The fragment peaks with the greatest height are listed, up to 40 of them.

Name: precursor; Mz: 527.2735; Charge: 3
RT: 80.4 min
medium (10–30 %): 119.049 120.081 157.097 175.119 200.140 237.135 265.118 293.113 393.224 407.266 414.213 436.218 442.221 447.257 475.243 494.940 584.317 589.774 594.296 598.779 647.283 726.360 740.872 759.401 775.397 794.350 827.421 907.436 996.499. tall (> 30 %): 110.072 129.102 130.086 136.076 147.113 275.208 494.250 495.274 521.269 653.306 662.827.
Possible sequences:
  VGVHVC(+125.05)LYHGDKK (0.99)
Elemental formula: C71H110N20O19S
Calculated monoisotopic mass: 1578.7977 Da
Bonds covered: 8 of 12
Protein: phosphatidylinositol 3-kinase (Pi3K92E, H1ZY88)
Organism: Drosophila melanogaster
Peaks accounted for:
| m/z | ion |
|---|---|
| 110.072 | immonium H |
| 129.102 | a2 |
| 130.086 | y1-17 |
| 136.076 | immonium Y |
| 147.113 | y1 |
| 157.097 | b2 |
| 237.135 | internal-VH |
| 275.208 | y2 |
| 393.224 | b4 |
| 414.213 | internal-LYH |
| 442.221 | y10^3+ |
| 447.257 | y4 |
| 475.243 | y11^3+ |
| 494.250 | y12^3+ |
| 521.269 | parent-18^3+ |
| 584.317 | y5 |
| 594.296 | y9^2+ |
| 653.306 | b11^2+ |
| 662.827 | y10^2+ |
| 740.872 | y12^2+ |
| 996.499 | b8 |

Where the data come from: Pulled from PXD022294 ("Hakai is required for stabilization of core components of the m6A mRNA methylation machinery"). Sample source (organism): Drosophila melanogaster. Recorded for this sample: strain: S2R+; material: cells; genotype: control knockdown (lacZ dsRNA). Proteolysis was carried out with trypsin. The instrument in this experiment was Q Exactive Plus; ions were fragmented by HCD.